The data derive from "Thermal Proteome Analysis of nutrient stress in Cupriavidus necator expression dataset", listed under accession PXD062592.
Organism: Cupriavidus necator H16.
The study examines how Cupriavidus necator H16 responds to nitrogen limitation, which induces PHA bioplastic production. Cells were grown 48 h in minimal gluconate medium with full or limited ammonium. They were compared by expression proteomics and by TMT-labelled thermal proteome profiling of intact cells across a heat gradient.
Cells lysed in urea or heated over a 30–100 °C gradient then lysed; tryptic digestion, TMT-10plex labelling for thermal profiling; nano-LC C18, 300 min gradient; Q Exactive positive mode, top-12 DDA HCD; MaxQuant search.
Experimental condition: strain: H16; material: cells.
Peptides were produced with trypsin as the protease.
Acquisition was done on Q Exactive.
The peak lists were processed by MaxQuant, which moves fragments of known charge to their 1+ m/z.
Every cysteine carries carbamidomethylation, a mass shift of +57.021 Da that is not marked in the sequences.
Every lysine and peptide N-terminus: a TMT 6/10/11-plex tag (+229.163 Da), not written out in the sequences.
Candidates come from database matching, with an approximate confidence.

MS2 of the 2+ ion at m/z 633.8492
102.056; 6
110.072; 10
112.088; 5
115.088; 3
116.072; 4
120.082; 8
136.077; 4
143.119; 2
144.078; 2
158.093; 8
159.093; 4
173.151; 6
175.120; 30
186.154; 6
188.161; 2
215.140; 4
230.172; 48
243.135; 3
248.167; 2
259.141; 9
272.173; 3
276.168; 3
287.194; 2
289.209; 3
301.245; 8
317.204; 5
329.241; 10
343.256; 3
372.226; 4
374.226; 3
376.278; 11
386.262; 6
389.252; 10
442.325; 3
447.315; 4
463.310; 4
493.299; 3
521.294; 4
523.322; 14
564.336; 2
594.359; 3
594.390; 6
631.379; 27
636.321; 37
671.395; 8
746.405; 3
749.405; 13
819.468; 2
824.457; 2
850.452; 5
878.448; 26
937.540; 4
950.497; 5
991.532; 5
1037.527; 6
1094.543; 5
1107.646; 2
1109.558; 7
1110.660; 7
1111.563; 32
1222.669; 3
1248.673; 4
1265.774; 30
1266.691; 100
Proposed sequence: SGFDLELTR
Match probability: 99%
Also possible: none
Formula: C53[13C]4H92N13[15N]O18 | Precursor mass error: +1.6 ppm | Bonds covered: 8 of 8 | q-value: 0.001 | Protein: Imidazole glycerol phosphate synthase subunit HisF (hisF, Q0K693) | Taxon: Cupriavidus necator | Neutral mass: 1265.684 Da | Order not shown by the fragments: none
Ion assignments: y1 175.12 | y2 276.17 | y3 389.25 | y5 631.38 | y6 746.41 | y8 950.50 | b1 317.20 | b2 374.23 | b3 521.29 | b4 636.32 | b5 749.41 | b6 878.45 | b7 991.53 | y1-17 158.09 | y2-17 259.14 | y3-17 372.23 | a1 289.21 | a3 493.30 | a6 850.45 | precursor 1266.69 | Imm-E 102.06 | Imm-R-17 112.09 | Imm-F 120.08 | tag ion 230.17